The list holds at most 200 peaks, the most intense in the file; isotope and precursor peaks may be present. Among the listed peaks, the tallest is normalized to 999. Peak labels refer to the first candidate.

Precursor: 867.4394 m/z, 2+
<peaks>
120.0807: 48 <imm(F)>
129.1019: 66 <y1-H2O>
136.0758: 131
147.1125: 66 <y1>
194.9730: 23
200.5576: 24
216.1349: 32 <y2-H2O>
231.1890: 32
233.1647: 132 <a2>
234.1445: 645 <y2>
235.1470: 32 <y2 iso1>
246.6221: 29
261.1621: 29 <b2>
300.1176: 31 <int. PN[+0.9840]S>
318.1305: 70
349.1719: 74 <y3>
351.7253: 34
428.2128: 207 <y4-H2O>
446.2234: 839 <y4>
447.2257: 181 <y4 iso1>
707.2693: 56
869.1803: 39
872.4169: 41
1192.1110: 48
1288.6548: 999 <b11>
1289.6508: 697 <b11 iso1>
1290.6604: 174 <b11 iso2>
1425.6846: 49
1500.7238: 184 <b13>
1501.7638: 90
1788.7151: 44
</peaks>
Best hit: FIELANRDTIDPN[+0.9840]SK
Estimated probability: 90%
Elemental formula: C75H120N20O27
Precursor mass error: +0.6 ppm
Share of listed intensity explained: 86%
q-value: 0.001
Protein match: Putative peptidyl-prolyl cis-trans isomerase HP_0175 (HP_0175, P56112)
Organism: Helicobacter pylori
Measured neutral mass: 1732.864 Da

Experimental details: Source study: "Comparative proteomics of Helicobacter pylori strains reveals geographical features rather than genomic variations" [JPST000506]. Conditions of this sample: organism: Helicobacter pylori. Cleaved with trypsin.